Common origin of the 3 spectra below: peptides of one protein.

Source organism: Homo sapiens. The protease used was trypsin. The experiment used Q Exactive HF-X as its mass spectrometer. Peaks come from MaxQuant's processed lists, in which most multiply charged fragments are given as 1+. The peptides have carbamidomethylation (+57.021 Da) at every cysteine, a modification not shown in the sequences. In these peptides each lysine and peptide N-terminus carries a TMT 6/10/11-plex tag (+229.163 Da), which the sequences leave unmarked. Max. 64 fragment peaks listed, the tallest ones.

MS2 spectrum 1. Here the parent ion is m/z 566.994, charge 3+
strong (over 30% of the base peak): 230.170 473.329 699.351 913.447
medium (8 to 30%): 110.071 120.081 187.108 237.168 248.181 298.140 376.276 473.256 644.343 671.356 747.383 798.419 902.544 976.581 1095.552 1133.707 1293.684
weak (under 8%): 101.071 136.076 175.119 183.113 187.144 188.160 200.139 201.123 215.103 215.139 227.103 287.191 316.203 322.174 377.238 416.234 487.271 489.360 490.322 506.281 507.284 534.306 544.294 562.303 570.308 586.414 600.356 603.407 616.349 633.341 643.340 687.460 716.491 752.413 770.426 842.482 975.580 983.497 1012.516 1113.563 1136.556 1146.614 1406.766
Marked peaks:
* 376.28 = y1
* 473.33 = y2
* 237.17 = y2²⁺
* 586.41 = y3
* 687.46 = y4
* 287.19 = b1
* 416.23 = b2
* 473.26 = b3
* 570.31 = b4
* 699.35 = b5
* 798.42 = b6
* 913.45 = b7
* 1012.52 = b8
* 1113.56 = b9
* 1095.55 = b9-H2O
* 671.36 = a5
* 770.43 = a6
* 183.11 = VT-H2O internal
* 187.11 = VD-CO internal
* 187.14 = TL-CO internal
* 201.12 = VT internal
* 215.10 = VD internal
* 215.14 = TL internal
* 227.10 = PE internal
* 230.17 = cleaved tag
Putative IDs:
- GEGPEVDVTLPK: firm, 99%

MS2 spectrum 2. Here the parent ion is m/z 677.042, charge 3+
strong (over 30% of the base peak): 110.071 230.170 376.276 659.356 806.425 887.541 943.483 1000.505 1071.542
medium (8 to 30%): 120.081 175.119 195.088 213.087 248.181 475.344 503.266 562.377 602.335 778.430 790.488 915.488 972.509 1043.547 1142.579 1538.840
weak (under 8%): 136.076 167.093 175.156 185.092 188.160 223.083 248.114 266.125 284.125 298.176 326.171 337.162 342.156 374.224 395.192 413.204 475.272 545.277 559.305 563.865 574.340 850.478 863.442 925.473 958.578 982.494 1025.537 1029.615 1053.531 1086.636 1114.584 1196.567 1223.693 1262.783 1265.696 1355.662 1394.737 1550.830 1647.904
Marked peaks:
* 376.28 = y1
* 475.34 = y2
* 562.38 = y3
* 790.49 = y5
* 887.54 = y6
* 958.58 = y7
* 1029.62 = y8
* 1086.64 = y9
* 1223.69 = y10
* 374.22 = b2
* 503.27 = b3
* 602.34 = b4
* 659.36 = b5
* 806.43 = b6
* 943.48 = b7
* 1000.51 = b8
* 1071.54 = b9
* 1142.58 = b10
* 925.47 = b7-H2O
* 982.49 = b8-H2O
* 1053.53 = b9-H2O
* 475.27 = a3
* 574.34 = a4
* 778.43 = a6
* 915.49 = a7
* 972.51 = a8
* 1043.55 = a9
* 1114.58 = a10
* 167.09 = HG-CO internal
* 185.09 = PD-CO internal
* 195.09 = HG internal
* 213.09 = PD internal
* 266.13 = HGA internal
* 284.13 = APD internal
* 326.17 = PDI internal
* 337.16 = HGAA internal
* 342.16 = GFH internal
* 413.20 = PDIS internal
* 110.07 = Imm-H
* 120.08 = Imm-F
* 230.17 = cleaved tag
Putative IDs:
- GSEVGFHGAAPDISVK: firm, 99%

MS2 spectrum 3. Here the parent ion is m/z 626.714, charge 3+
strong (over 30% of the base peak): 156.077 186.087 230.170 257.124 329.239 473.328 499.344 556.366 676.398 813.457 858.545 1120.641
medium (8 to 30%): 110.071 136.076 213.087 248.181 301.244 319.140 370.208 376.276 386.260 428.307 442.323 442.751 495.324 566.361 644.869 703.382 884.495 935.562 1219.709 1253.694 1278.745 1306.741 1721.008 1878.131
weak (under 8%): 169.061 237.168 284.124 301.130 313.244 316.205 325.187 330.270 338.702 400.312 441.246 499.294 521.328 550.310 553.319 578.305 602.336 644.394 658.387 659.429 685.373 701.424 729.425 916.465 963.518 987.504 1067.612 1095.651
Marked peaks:
* 376.28 = y1
* 473.33 = y2
* 237.17 = y2²⁺
* 659.43 = y4
* 329.24 = b1
* 858.55 = b4
* 1120.64 = b6
* 1219.71 = b7
* 1306.74 = b8
* 644.87 = b8-H2O²⁺
* 301.24 = a1
* 1278.75 = a8
* 1878.13 = precursor
* 230.17 = cleaved tag
Putative IDs:
- VKGDFDVSVPK: firm, 99%

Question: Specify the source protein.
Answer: Neuroblast differentiation-associated protein AHNAK (AHNAK, Q09666).